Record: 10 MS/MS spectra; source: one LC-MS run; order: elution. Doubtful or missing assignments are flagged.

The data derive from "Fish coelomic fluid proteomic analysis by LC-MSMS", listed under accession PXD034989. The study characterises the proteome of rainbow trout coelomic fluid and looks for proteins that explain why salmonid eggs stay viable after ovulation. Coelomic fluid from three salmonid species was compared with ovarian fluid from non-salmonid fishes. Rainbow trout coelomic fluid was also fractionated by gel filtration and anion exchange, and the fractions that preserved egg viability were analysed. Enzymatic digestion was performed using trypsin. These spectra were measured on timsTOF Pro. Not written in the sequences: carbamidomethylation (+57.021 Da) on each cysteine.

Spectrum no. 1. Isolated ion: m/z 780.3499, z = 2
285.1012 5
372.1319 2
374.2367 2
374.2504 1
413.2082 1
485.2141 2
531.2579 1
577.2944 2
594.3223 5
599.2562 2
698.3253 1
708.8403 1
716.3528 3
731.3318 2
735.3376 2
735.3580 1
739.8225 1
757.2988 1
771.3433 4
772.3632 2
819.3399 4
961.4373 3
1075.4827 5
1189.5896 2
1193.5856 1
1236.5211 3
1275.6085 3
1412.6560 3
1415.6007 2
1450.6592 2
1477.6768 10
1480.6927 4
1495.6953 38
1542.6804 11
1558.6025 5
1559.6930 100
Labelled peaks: b(2) (285.1012), b(3) (372.1319), y(3) (374.2367), b(4) (485.2141), y(5)-NH3 (577.2944), y(5) (594.3223), b(5) (599.2562), y(12)-NH3 2+ (698.3253), parent-H2O 2+ (771.3433), b(7) (819.3399), y(8) (961.4373), y(9) (1075.4827), y(11) (1275.6085), y(12) (1412.6560), parent (1559.6930)
What it could be:
#1 M(ox)HSLNGYM(ox)YGNLK [0.99]
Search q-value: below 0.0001 | Precursor neutral mass: 1558.685 Da | Order not shown by the fragments: G6-Y7, Y9-G10, N11-K13

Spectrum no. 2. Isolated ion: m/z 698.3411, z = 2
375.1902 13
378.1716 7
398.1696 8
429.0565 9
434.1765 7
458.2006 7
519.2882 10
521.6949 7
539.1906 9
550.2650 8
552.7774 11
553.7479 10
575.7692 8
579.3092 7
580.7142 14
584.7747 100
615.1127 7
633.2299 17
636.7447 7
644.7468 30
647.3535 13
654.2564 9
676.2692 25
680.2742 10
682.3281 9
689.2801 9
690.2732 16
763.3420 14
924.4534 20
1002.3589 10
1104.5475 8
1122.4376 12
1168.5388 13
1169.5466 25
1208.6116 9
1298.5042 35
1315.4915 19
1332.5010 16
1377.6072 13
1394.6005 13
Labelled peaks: y(4) (519.2882), y(9)-CH4SO 2+ (552.7774), y(9) 2+ (584.7747), y(5) (647.3535), internal PM(ox)NYQI (763.3420), y(7) (924.4534), y(9)-CH4SO (1104.5475), y(9) (1168.5388)
What it could be:
#1 NIPM(ox)NYQIQMK [0.90]
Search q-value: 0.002 | Precursor neutral mass: 1394.668 Da | Order not shown by the fragments: N1-I2, P3-M4, N5-Y6, I8-K11

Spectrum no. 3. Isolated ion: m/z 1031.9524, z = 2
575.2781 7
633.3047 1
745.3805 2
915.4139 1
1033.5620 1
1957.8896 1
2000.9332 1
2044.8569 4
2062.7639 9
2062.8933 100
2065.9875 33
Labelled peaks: y(5) (575.2781), y(7) (745.3805), b(9) (915.4139), y(18)-H2O (1957.8896)
What it could be:
#1 SGHGQVAFMCQDGIPSSER [0.60]
#2 anything else [0.40]
Precursor neutral mass: 2061.890 Da

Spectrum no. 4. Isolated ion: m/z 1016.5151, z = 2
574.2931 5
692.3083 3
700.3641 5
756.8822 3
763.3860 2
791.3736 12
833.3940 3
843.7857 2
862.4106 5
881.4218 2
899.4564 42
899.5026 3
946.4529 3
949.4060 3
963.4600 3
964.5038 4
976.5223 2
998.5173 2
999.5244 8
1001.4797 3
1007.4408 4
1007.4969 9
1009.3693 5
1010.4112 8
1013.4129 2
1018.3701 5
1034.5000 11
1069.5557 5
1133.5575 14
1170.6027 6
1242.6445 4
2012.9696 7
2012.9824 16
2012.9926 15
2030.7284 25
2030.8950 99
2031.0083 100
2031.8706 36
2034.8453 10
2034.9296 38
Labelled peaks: y(5) (574.2931), b(6) (692.3083), b(7) (791.3736), b(8) (862.4106), y(8) (899.4564), b(9) (963.4600), y(9) (998.5173), parent-H2O 2+ (1007.4969), b(10) (1034.5000), y(10) (1069.5557), b(11) (1133.5575), y(11) (1170.6027)
What it could be:
#1 IFVDGCVATAVPDINSTPR [0.90]
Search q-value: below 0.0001 | Precursor neutral mass: 2031.016 Da | Order not shown by the fragments: I1-C6, P12-I14, N15-R19

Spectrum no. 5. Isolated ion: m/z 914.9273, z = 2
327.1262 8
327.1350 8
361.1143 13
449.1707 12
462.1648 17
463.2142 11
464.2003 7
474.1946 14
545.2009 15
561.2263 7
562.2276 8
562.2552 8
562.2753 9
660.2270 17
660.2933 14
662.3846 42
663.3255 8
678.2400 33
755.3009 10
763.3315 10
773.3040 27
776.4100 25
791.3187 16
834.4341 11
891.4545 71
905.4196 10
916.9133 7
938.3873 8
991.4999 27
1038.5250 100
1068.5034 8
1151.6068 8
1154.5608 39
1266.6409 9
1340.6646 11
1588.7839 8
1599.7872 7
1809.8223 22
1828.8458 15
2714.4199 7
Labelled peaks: b(3) (361.1143), internal DMTT (449.1707), b(4) (462.1648), b(5)-H2O (545.2009), b(6)-H2O (660.2270), y(6) (662.3846), b(6) (678.2400), a(7) (763.3315), b(7)-H2O (773.3040), b(7) (791.3187), y(8) (834.4341), y(9) (891.4545), b(8) (938.3873), y(10) (1038.5250), y(11) (1151.6068), y(12) (1266.6409), y(15) (1599.7872), parent (1828.8458)
What it could be:
#1 NDMTTDIFGGDPAYIAK [0.99]
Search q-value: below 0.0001 | Precursor neutral mass: 1827.840 Da | Order not shown by the fragments: N1-D2, G10-D11, P12-K17

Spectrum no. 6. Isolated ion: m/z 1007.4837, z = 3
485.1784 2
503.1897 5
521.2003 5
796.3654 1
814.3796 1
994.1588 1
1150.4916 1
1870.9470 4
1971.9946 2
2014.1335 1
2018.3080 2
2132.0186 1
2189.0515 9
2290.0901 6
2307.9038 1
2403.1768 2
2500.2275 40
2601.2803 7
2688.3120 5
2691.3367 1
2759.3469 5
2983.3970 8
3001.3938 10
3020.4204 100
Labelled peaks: b(5)-H2O (503.1897), b(5) (521.2003), b(8)-H2O (814.3796), b(11) (1150.4916), y(16) (1870.9470), y(17) (1971.9946), y(18) (2132.0186), y(19) (2189.0515), y(20) (2290.0901), y(21) (2403.1768), y(22) (2500.2275), y(23) (2601.2803), y(24) (2688.3120), y(25) (2759.3469), parent (3020.4204)
What it could be:
#1 CTASTPLTGCTPPCLSWYLQKPGEAPK [0.90]
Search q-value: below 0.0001 | Precursor neutral mass: 3019.429 Da | Order not shown by the fragments: C1-T2, P12-K27

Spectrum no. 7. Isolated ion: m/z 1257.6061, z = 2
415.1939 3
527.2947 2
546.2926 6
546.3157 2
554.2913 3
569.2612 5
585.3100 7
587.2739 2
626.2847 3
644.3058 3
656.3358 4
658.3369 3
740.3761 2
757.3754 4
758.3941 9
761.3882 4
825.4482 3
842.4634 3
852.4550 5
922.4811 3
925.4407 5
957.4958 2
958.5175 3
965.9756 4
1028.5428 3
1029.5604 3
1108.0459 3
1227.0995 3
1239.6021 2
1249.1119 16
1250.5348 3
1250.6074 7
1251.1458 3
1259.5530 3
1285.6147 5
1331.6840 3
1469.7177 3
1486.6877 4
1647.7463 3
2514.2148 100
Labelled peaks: internal EWV (415.1939), y(5) (546.2926), b(5) (585.3100), b(6) (656.3358), b(7) (757.3754), y(7) (761.3882), b(8)-H2O (852.4550), b(9) (957.4958), b(10) (1028.5428), y(20) 2+ (1108.0459), parent-NH3 2+ (1249.1119), y(11) (1285.6147), y(13) (1486.6877), parent (2514.2148)
What it could be:
#1 GLEWVATISASNTPYYSQSVQGR [0.90]
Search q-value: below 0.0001 | Precursor neutral mass: 2513.198 Da | Order not shown by the fragments: G1-E3, W4-V5, I8-S9, S11-N12, T13-Y16, S17-Q18, S19-R23

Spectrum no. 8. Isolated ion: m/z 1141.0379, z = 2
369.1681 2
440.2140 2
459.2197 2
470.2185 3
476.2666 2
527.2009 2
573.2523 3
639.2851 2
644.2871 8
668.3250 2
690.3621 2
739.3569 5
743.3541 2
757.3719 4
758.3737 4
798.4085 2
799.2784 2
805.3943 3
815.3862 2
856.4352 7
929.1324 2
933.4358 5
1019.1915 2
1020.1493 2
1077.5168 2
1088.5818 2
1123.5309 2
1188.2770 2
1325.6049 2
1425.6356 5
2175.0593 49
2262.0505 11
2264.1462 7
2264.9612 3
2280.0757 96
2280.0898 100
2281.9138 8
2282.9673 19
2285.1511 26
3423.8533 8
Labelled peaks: b(5)-H2O (440.2140), y(4) (476.2666), b(6) (573.2523), b(7) (644.2871), y(6) (690.3621), b(8)-H2O (739.3569), b(8) (757.3719), y(7) (805.3943), b(9) (856.4352), y(12) (1425.6356)
What it could be:
#1 AVESADALVTQDFEDVDTLDK [0.90]
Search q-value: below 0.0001 | Precursor neutral mass: 2280.061 Da | Order not shown by the fragments: A1-D6, T10-E14, V16-D17, T18-K21

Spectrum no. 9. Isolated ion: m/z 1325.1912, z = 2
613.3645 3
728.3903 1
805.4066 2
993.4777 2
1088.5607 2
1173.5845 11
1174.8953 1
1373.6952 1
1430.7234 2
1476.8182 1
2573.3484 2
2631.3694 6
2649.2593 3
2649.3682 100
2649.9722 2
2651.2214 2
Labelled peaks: y(5) (613.3645), y(6) (728.3903), b(8) (805.4066), b(10) (993.4777), b(11)-H2O (1088.5607), y(10) (1173.5845), y(12) (1373.6952), y(13) (1430.7234), parent (2649.3682)
What it could be:
#1 LLSGFTADTSLLGSLPNSFDPIVER [0.90]
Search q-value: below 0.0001 | Precursor neutral mass: 2648.368 Da | Order not shown by the fragments: L1-D8, T9-S10, S14-L15, P16-F19, P21-R25

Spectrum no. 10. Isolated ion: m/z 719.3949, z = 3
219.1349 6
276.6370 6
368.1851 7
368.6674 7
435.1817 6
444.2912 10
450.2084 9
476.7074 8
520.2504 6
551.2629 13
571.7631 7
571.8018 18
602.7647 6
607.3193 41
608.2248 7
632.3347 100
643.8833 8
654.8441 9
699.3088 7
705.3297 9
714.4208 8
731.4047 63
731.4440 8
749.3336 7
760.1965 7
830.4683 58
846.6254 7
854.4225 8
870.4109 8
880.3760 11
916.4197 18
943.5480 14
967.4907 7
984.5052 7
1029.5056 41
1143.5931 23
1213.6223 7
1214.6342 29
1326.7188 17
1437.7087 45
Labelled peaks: b(5)-H2O (551.2629), y(6) (632.3347), internal PM(ox)PSYL (705.3297), y(7) (731.4047), y(8) (830.4683), b(8) (916.4197), y(9) (943.5480), b(9) (1029.5056), b(11) (1213.6223), b(12) (1326.7188)
What it could be:
#1 QPVPM(ox)PSYLIAIVVGALESR [0.90]
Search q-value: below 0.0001 | Precursor neutral mass: 2155.163 Da | Order not shown by the fragments: Q1-Y8, I10-A11, G15-R20